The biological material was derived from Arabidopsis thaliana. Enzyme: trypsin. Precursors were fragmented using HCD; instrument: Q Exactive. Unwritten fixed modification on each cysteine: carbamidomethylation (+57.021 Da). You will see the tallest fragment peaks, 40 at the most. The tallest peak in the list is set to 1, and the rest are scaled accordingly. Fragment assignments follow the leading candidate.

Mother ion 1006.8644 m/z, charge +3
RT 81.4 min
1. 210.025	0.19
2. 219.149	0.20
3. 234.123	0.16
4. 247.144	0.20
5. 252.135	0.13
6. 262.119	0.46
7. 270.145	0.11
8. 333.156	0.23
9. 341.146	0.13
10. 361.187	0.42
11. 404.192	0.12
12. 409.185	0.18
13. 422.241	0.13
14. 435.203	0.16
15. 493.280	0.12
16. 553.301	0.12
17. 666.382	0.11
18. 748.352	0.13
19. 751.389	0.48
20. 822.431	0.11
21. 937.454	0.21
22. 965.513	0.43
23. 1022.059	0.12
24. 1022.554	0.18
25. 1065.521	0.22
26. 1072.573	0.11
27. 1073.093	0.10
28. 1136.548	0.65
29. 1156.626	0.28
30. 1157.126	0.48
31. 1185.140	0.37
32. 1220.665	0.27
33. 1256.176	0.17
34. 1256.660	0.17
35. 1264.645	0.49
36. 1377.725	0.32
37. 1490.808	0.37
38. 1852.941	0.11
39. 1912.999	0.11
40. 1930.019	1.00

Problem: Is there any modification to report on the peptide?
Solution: Nope.

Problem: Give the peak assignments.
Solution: a2 at 219.149, internal-FN-CO at 234.123, b2 at 247.144, internal-PAT-H2O at 252.135, internal-FN at 262.119, internal-PAT at 270.145, internal-NFA at 333.156, internal-PEN at 341.146, b3 at 361.187, internal-NFAA at 404.192, internal-FNF at 409.185, internal-PENVL at 553.301, internal-PENVLL at 666.382, y5 at 751.389, y7 at 937.454, y16++ at 965.513, y17++ at 1022.059, y17++ isotope at 1022.554, y8 at 1065.521, y18++ at 1072.573, y9 at 1136.548, y20++ at 1156.626, y20++ isotope at 1157.126, y21++ at 1185.140, y22++ at 1220.665, y23++ at 1256.176, y10 at 1264.645, y11 at 1377.725, y12 at 1490.808, y16-NH3 at 1912.999, y16 at 1930.019

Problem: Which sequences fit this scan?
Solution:
1. VFNFAAGPATLPENVLLKAQADLYNWR, probability 0.99

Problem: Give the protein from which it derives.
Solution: Phosphoserine aminotransferase 1, chloroplastic (PSAT1, Q96255), residues 73 to 99 (other genes whose proteins hold it: 1).